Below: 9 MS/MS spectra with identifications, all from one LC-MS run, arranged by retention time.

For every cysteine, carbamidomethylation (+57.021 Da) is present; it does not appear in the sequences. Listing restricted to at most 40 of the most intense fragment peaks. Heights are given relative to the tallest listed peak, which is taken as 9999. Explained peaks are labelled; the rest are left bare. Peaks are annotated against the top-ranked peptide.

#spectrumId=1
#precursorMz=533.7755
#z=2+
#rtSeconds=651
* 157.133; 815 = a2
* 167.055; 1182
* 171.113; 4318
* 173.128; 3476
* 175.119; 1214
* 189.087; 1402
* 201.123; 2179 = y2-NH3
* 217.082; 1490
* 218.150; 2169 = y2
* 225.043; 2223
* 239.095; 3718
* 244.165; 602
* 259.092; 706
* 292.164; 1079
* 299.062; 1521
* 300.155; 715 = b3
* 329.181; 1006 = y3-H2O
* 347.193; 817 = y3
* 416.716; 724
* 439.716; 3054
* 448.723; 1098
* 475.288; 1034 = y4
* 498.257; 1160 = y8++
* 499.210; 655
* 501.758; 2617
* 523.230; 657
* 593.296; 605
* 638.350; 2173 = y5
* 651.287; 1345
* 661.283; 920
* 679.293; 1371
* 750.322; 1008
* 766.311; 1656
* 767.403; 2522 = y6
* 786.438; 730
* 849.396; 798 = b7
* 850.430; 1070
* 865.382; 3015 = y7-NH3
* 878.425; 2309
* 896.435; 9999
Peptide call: AIDEYKEAK
Confidence: confident
Other candidates: none close
Cleavages seen: 6 of 8

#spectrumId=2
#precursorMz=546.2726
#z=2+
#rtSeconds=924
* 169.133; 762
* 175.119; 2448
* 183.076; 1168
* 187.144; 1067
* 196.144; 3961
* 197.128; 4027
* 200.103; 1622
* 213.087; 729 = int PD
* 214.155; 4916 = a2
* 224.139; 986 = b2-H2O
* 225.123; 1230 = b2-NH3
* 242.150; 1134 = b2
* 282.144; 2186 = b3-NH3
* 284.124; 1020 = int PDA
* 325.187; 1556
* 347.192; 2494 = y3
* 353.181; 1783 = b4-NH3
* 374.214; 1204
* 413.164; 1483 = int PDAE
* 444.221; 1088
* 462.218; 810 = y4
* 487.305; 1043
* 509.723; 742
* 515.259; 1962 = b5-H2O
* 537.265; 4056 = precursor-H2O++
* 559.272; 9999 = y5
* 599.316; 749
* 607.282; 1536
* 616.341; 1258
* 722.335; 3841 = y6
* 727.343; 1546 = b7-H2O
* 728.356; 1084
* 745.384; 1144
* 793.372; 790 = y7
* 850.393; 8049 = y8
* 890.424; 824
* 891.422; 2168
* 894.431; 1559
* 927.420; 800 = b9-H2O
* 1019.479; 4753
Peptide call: QIGAYPDAEK
Confidence: confident
Other candidates: none close
Cleavages seen: 6 of 9

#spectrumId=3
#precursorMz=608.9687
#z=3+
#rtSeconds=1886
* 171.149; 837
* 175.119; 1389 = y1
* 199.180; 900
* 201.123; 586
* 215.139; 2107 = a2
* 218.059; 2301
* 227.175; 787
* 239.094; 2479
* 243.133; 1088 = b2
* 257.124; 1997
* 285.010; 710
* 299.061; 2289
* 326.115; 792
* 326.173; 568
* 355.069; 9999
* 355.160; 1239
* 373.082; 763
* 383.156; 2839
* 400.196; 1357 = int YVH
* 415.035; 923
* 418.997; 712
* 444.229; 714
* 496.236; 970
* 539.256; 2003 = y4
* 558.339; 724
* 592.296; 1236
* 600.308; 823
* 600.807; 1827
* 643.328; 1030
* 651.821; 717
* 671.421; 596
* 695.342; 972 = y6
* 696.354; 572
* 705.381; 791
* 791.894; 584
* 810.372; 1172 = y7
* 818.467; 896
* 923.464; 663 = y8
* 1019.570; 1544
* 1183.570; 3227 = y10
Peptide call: LEYVHPYLDGVYNSR
Confidence: confident
Other candidates: none close
Cleavages seen: 7 of 14

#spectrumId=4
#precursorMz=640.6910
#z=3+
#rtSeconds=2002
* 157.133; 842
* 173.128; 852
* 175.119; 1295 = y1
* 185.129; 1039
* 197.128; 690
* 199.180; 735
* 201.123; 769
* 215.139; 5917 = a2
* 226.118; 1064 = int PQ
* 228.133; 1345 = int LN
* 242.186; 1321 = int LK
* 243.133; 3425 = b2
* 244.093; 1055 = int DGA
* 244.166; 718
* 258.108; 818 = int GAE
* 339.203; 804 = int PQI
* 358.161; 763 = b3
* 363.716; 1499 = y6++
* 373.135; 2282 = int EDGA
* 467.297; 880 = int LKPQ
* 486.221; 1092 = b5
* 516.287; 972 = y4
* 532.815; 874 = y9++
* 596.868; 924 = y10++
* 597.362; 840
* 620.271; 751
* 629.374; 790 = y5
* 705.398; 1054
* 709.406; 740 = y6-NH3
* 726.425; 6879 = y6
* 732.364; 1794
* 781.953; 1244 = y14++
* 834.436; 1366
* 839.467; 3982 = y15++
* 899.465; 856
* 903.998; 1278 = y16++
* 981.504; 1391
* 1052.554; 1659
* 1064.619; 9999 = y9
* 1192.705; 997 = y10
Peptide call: LEDGAELKPQIPLLNNR
Confidence: confident
Other candidates: none close
Cleavages seen: 10 of 16

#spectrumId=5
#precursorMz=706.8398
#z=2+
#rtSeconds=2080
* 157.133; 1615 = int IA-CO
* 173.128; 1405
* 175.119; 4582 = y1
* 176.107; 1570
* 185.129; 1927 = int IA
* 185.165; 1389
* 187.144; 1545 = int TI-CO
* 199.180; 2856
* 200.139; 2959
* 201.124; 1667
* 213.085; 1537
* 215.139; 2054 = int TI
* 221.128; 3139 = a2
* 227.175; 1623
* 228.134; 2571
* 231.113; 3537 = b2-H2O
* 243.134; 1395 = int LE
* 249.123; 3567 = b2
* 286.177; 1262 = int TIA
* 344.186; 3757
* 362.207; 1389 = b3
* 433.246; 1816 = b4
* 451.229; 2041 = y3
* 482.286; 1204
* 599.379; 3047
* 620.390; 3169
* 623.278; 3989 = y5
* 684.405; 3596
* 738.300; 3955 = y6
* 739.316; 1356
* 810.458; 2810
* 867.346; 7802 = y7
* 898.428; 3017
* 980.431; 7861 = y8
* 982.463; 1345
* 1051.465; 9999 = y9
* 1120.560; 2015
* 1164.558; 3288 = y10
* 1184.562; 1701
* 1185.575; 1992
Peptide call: FTIALEDGDFER
Confidence: confident
Other candidates: none close
Cleavages seen: 8 of 11

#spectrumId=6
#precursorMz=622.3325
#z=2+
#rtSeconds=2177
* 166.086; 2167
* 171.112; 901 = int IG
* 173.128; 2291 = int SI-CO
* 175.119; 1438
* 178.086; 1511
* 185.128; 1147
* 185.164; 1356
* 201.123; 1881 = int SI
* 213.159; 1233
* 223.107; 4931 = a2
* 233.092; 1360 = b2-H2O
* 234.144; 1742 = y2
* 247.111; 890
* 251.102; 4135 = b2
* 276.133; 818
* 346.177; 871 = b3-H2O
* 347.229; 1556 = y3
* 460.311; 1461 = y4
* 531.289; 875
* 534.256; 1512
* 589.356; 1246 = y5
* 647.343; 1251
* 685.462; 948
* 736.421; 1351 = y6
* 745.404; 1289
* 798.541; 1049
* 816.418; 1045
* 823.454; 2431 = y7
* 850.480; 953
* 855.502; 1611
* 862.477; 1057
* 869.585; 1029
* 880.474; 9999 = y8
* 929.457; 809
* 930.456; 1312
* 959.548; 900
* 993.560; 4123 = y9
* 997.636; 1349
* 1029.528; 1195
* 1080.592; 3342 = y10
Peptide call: YSIGSFELLSK
Confidence: confident
Other candidates: none close
Cleavages seen: 9 of 10
Probably co-isolated: VM(ox)QALGVLLGVK/2 at m/z 622.38, with b2 247.111, y7 685.462, y8 798.541, y9 869.585, y10 997.636

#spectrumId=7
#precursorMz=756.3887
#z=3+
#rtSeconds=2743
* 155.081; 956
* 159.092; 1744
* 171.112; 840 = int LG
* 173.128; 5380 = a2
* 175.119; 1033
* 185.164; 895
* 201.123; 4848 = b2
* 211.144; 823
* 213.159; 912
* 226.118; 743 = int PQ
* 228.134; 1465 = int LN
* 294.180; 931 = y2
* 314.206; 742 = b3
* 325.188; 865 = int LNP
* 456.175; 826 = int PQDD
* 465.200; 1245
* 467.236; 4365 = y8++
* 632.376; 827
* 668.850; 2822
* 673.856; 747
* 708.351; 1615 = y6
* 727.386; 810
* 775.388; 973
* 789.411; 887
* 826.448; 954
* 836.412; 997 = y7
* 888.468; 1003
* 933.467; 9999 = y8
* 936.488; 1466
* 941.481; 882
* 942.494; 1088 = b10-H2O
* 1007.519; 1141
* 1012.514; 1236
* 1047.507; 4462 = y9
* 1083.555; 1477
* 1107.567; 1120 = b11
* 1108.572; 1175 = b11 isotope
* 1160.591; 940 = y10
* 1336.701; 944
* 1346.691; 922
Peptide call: SILGSVTTSNFLNPQDDLAFK
Confidence: probable
Other candidates: none close
Cleavages seen: 8 of 20

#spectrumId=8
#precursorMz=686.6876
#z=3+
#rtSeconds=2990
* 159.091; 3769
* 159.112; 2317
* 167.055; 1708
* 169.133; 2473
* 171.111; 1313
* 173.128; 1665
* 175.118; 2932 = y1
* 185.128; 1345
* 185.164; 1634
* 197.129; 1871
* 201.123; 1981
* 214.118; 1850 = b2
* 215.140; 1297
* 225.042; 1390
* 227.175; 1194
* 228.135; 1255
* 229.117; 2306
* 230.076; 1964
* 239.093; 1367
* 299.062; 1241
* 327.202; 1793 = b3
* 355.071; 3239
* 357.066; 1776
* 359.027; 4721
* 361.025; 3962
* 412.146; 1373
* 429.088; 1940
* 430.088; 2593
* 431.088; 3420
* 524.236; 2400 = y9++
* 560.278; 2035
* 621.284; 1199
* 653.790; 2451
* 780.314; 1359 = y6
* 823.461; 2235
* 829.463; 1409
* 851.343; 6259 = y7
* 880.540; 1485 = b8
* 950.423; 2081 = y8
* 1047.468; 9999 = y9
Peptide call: VNLVVELIMPVACEQGMR
Confidence: probable
Other candidates: none close
Cleavages seen: 8 of 17

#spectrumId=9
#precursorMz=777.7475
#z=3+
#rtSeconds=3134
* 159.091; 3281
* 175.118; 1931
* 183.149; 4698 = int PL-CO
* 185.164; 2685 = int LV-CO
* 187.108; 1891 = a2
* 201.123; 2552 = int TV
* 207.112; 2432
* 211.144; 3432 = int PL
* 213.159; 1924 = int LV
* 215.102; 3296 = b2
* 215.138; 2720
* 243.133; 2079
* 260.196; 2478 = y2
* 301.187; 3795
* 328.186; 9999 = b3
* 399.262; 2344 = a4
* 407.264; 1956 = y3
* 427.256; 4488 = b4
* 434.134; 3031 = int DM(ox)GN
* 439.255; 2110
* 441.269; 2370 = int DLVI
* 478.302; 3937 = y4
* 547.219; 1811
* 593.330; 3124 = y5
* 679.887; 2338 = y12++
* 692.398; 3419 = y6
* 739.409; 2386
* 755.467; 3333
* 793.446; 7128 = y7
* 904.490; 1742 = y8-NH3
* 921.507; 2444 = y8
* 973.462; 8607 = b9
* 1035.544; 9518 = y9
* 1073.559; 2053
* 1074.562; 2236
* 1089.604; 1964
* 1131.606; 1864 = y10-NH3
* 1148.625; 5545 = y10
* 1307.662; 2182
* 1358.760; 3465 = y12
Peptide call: VDLVIDM(ox)GNPLLNQTVDAFLK
Confidence: confident
Other candidates: none close
Cleavages seen: 13 of 20

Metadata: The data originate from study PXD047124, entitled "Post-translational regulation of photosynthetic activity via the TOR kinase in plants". Species sampled: Nicotiana benthamiana. Protein digestion was performed with trypsin. The measurements used Q Exactive as the mass spectrometer and HCD for fragmentation.